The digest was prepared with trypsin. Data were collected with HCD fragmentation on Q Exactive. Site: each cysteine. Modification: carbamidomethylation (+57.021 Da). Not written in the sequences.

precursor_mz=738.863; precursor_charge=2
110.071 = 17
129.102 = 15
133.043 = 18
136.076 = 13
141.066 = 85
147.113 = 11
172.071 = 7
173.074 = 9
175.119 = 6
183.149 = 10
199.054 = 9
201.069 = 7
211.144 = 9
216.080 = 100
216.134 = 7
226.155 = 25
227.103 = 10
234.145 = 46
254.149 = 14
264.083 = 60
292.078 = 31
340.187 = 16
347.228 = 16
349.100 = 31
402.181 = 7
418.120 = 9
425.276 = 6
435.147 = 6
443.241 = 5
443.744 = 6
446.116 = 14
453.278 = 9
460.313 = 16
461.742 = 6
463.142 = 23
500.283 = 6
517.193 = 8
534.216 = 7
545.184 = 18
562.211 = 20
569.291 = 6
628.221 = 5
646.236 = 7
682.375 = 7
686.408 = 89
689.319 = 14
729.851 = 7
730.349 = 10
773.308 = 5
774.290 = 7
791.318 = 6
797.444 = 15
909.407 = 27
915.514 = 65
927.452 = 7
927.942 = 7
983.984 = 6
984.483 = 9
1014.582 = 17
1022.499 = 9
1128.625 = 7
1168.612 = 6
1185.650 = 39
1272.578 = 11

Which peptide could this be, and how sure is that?
1. CMGNVTQPELISK [very high, 99%]

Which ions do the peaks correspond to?
y1-H2O+ 129.102
a1+ 133.043
y1+ 147.113
internal GN 172.071
y2-H2O+ 216.134
internal PE 227.103
y2+ 234.145
a2+ 264.083
b2+ 292.078
internal PEL 340.187
y3+ 347.228
b3+ 349.100
internal MGNV 402.181
a4+ 435.147
b4-NH3+ 446.116
y4+ 460.313
b4+ 463.142
a5+ 534.216
b5-NH3+ 545.184
b5+ 562.211
b6-NH3+ 646.236
y6+ 686.408
prec-H2O++ 729.851
prec-NH3++ 730.349
b7-H2O+ 773.308
b7-NH3+ 774.290
b7+ 791.318
y7-NH3+ 797.444
y8+ 915.514
y9+ 1014.582
y10+ 1128.625
y11-NH3+ 1168.612
y11+ 1185.650